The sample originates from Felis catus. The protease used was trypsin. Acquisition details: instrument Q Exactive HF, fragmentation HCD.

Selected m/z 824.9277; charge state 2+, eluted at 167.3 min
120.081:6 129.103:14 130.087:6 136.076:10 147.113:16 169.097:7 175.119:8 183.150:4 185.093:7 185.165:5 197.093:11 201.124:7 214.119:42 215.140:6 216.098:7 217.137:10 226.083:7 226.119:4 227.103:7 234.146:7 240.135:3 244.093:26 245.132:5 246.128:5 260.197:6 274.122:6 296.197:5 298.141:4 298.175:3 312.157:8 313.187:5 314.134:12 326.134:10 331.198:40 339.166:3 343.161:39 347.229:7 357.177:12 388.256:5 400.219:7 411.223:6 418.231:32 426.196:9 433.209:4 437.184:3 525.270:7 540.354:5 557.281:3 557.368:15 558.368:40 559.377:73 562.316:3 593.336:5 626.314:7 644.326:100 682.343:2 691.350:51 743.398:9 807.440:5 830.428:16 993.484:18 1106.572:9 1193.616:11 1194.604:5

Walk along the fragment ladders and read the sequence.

Precursor m/z 824.9277 at 2+ works out to 1647.841 Da neutral mass.

From the C-terminus, the y series, with water plus one proton (19.018) as its origin:
y1 147.113: +128.095 = K
y2 234.146: +87.033 = S
y3 331.198: +97.052 = P
y4 418.231: +87.033 = S
y6 644.326: +226.095 = a gap that could be E + P
y7 743.398: +99.072 = V
y8 830.428: +87.030 = S
y9 993.484: +163.056 = Y
y10 1106.572: +113.088 = L/I
y11 1193.616: +87.044 = S
MH+ exceeds the last y ion by 455.23, corresponding to residues not identified by this step

b series (read from the N-terminus; start 1.007, a proton):
b2 214.119: +213.112 = a gap that could be G + R, or N + V
b3 343.161: +129.042 = E

The complement of y 1193.616 lies 113.08 from b 343.161: L/I

These singly charged ions give only part of the sequence: [213.112]ELSLYSV[226.095]SPSK. I and L are not distinguished.

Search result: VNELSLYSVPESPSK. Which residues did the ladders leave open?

- VN: calculated 213.111, observed 213.112
- PE: calculated 226.095, observed 226.095
Peptide mass: 1647.836 Da (calculated).

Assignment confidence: 0.99
Peak identities:
| m/z | ion |
|---|---|
| 147.113 | y1 |
| 234.146 | y2 |
| 331.198 | y3 |
| 418.231 | y4 |
| 644.326 | y6 |
| 743.398 | y7 |
| 830.428 | y8 |
| 993.484 | y9 |
| 1106.572 | y10 |
| 1193.616 | y11 |
| 214.119 | b2 |
| 343.161 | b3 |
| 129.103 | y1-H2O |
| 130.087 | y1-NH3 |
| 313.187 | y3-H2O |
| 400.219 | y4-H2O |
| 626.314 | y6-H2O |
| 197.093 | b2-NH3 |
| 326.134 | b3-NH3 |
| 525.270 | b5-H2O |
| 185.093 | int. SP |
| 201.124 | int. LS |
| 216.098 | int. NE-CO |
| 226.083 | int. NE-H2O |
| 227.103 | int. PE |
| 244.093 | int. NE |
| 314.134 | int. PES |
| 339.166 | int. NEL-H2O |
| 357.177 | int. NEL |
| 136.076 | imm Y |